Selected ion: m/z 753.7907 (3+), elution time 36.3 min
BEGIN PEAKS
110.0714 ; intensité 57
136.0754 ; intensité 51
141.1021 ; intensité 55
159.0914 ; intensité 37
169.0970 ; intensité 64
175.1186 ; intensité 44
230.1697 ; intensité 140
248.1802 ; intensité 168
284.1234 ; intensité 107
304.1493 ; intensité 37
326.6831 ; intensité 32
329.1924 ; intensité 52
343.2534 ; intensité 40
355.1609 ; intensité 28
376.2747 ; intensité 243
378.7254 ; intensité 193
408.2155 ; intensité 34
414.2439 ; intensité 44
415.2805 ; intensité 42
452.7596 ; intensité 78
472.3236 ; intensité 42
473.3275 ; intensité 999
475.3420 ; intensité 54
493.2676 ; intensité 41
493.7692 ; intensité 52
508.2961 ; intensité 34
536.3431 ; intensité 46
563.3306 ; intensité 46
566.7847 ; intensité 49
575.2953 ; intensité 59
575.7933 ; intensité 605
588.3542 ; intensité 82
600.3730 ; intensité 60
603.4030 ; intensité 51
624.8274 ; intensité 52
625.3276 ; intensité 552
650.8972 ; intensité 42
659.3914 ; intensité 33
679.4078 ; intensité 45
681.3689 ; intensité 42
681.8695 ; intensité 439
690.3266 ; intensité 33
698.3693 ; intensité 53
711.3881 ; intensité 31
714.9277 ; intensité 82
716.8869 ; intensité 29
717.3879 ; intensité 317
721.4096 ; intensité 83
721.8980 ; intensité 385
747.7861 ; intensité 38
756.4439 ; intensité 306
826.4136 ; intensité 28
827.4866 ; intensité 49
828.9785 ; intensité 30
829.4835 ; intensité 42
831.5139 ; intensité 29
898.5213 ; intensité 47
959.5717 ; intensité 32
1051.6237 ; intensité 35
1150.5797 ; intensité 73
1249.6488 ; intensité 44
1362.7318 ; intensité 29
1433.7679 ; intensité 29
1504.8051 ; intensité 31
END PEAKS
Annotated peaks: 376.2747 [y_1 +K(+229.16)], 475.3420 [y_2 +V], 603.4030 [y_3 +Q], 831.5139 [y_5 +LN(+0.98)], 959.5717 [y_7 +GA], 415.2805 [b_3++ +(+229.16)-K(+229.16)LE], 536.3431 [b_5++ +IE], 600.3730 [b_6++ +Q], 650.8972 [b_7++ +T], 679.4078 [b_8++ +G], 714.9277 [b_9++ +A], 828.9785 [b_11++ +LN(+0.98)], 747.7861 [p-H2O+++], 230.1697 [intact tag], 829.4835 [b_11++ M+1]
Sequence: (+229.16)-K(+229.16)LEIEQTGALN(+0.98)QVK(+229.16)
Posterior probability: 0.85
Next best: anything else (0.15)
Modifications: a TMT 6/10/11-plex tag on the N-terminus, a TMT 6/10/11-plex tag on K1, deamidation on N11 and a TMT 6/10/11-plex tag on K14
Chemical formula: C92[13C]12H178N21[15N]3O30
Calculated mass: 2258.3454 Da
Precursor mass error: +2.1 ppm
Share of listed intensity explained: 14%
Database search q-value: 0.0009

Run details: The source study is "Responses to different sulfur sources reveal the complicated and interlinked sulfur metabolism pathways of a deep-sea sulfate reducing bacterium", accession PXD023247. The analysed material came from Oceanidesulfovibrio marinus. Conditions of this sample: run type: fraction series; strain: CS1; material: cells. The proteins underwent trypsin digestion. Instrument: Q Exactive Plus (fragmentation by HCD).